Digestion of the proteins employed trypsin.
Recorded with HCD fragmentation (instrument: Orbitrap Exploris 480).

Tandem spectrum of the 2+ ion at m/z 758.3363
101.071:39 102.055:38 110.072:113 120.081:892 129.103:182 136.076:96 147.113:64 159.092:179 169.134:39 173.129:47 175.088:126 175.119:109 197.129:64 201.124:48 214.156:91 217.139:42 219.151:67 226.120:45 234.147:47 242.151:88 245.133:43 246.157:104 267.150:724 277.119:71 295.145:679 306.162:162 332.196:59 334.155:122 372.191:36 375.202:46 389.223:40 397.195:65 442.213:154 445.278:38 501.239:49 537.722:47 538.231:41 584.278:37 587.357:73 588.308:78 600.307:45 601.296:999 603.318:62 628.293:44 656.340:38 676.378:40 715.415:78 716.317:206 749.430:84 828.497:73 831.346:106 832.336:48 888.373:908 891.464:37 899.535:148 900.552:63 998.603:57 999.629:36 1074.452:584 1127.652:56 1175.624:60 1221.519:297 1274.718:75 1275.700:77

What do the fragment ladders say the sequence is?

Precursor record: m/z 758.3363 | charge 2+ | neutral mass 1514.658 Da.

y ladder as read from the C-terminus, with water plus a proton (19.018) as the base:
y1 175.119: +156.101 = R
y2 246.157: +71.038 = A
y3 375.202: +129.045 = E
y5 601.296: +226.094 = a gap that may be E + P (this step gives no order)
y6 716.317: +115.021 = D
y7 831.346: +115.029 = D
y8 888.373: +57.027 = G
y9 1074.452: +186.079 = W
y10 1221.519: +147.067 = F
Remaining mass between the last y ion and MH+: 294.15 = maybe F + F

Series: b; read from: N-terminus; start: a proton (1.007):
b2 295.145: +294.138 = maybe F + F
b3 442.213: +147.068 = F
b4 628.293: +186.080 = W

From these steps alone: [gap 294.138]FWGDD[gap 226.094]EAR.

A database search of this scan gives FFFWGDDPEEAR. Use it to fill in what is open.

FF weighs 294.137, for the gap of 294.138.
PE weighs 226.095, for the gap of 226.094.
Its calculated mass is 1514.647 Da, and the precursor gives 1514.658.

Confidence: 99%
Peak annotations: 102.055: E immonium | 120.081: F immonium | 159.092: W immonium | 175.119: y1 | 246.157: y2 | 267.150: a2 | 295.145: b2 | 306.162: int FW-CO | 334.155: int FW | 375.202: y3 | 442.213: b3 | 601.296: y5 | 628.293: b4 | 716.317: y6 | 831.346: y7 | 888.373: y8 | 1074.452: y9 | 1221.519: y10